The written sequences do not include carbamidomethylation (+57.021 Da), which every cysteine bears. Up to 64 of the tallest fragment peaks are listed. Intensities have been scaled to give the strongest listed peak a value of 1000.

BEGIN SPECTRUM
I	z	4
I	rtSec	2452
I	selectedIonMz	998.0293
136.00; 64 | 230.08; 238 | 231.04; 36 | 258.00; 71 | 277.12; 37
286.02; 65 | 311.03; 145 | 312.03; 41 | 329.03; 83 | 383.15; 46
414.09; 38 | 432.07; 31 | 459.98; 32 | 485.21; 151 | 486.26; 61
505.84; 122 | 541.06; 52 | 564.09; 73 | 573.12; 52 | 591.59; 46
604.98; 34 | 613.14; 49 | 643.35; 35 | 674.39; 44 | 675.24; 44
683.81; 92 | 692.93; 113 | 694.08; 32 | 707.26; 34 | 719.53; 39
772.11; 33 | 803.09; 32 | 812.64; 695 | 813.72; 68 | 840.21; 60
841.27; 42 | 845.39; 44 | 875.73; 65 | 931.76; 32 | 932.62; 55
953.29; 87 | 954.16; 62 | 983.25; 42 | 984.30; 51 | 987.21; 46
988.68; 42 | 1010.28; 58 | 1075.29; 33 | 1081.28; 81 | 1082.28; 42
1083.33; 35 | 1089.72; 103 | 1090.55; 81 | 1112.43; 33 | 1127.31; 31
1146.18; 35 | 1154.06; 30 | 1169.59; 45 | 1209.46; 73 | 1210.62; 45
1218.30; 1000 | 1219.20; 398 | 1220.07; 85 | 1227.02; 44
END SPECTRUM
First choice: YM(ox)PGVEFLGATDSAVPCAMLLNLAQVLQEQLKPLKK
Certainty: 0.98
Alternatives: none found
Modifications: oxidation on M2
Chemical formula: C179H294N44O52S3
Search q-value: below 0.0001
Precursor neutral mass: 3988.088 Da
Order not shown by the fragments: Y1-M2, P3-V5, E6-F7, T11-S13, A14-V15, P16-C17, A18-K32, P33-K36
Interpreted peaks:
y4 485.21
y19(2+) 1089.72
y21(2+) 1218.30
y21(3+) 812.64
b2 311.03
b5 564.09
b7 840.21
b8 953.29
b9 1010.28
b9(2+) 505.84
b10 1081.28
b13(2+) 692.93
y2-NH3 258.00
y4+i 486.26
b7+i 841.27
b8+i 954.16
b10+i 1082.28

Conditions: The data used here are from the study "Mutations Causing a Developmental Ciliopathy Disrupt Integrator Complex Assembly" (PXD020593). The study's record names Drosophila melanogaster and Homo sapiens. Experimental condition: strain: S2. The peptides result from digestion with trypsin. Instrument of acquisition: Orbitrap Fusion. Fragment m/z values are accurate only to about 0.5.